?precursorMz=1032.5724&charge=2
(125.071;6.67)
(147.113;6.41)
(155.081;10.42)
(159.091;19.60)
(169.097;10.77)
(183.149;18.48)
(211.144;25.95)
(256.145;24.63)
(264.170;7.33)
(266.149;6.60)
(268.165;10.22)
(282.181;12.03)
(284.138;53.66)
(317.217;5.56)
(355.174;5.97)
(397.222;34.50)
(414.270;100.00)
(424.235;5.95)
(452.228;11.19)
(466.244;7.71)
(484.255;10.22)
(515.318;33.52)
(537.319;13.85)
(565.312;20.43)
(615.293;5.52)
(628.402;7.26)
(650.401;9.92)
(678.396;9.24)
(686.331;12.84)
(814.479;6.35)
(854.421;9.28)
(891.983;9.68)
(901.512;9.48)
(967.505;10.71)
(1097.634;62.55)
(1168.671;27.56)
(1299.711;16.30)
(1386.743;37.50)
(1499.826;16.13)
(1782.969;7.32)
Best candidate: LPAPWLSMAPVSWITPGLK
Certainty: almost certain, 99%
Mods: none | Molecular formula: C100H154N22O23S | Calculated mass: 2063.1278 Da | Precursor error: +1.2 ppm | Share of listed intensity explained: 96% | Backbone bonds with an ion: 14 of 18 | Taxon: Homo sapiens | Measured neutral mass: 2063.130 Da | Order taken from the database: L1-P2, P4-W5, P10-V11, G17-L18
Marked peaks: y1 at 147.113, internal-PG at 155.081, immonium W at 159.091, internal-PA at 169.097, a2 at 183.149, b2 at 211.144, internal-PW-CO at 256.145, b3-H2O at 264.170, internal-PAP at 266.149, internal-APV at 268.165, b3 at 282.181, internal-PW at 284.138, y3 at 317.217, internal-APW at 355.174, internal-PWL at 397.222, y4 at 414.270, internal-PAPW at 452.228, internal-PWLS at 484.255, y5 at 515.318, a5 at 537.319, b5 at 565.312, internal-PWLSM at 615.293, y6 at 628.402, a6 at 650.401, b6 at 678.396, internal-PWLSMA at 686.331, y7 at 814.479, y16(2+) at 891.983, y8 at 901.512, b9 at 967.505, y10 at 1097.634, y11 at 1168.671, y12 at 1299.711, y13 at 1386.743, y14 at 1499.826, y16 at 1782.969

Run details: The sample under study is from Homo sapiens. Fragmentation by HCD.